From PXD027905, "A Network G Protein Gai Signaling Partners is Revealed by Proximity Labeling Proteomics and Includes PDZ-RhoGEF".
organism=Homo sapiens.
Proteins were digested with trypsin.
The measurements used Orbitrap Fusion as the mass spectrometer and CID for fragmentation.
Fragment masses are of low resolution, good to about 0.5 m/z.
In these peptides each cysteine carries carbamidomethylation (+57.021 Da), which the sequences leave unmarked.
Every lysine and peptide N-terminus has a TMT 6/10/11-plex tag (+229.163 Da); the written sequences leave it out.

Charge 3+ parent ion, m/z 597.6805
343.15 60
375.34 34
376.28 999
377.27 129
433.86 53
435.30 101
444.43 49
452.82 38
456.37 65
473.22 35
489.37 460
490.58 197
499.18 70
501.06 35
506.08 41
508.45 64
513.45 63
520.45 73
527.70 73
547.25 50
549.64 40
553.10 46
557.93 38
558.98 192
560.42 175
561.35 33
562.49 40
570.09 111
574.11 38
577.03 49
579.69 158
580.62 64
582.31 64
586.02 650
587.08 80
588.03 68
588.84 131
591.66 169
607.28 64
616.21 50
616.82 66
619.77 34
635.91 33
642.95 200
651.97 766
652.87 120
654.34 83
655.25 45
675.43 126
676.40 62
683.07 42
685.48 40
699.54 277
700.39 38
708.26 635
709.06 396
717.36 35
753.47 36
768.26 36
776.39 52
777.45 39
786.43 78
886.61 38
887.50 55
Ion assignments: 376.28 is y1, 489.37 is y2, 560.42 is y3, 675.43 is y4, 776.39 is y5, 452.82 is y6++, 582.31 is y9++, 456.37 is b2, 513.45 is b3, 786.43 is b6, 887.50 is b7, 558.98 is b9++, 651.97 is b11++, 708.26 is b12++, 435.30 is b7-H2O++, 642.95 is b11-H2O++, 699.54 is b12-H2O++ or b5, 591.66 is p-H2O+++, 377.27 is y1 13C, 561.35 is y3 13C, 676.40 is y4 13C
Possible sequences:
1. IIGDASTQTDALK	0.99
Molecular formula: C72[13C]8H137N17[15N]2O26
Monoisotopic mass: 1790.0191 Da
Precursor error: +0.3 ppm
Explained intensity: 57%
Bonds covered: 10 of 12
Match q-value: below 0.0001
Neutral mass: 1790.020 Da
Stretches of unproven order: I1-I2, A5-S6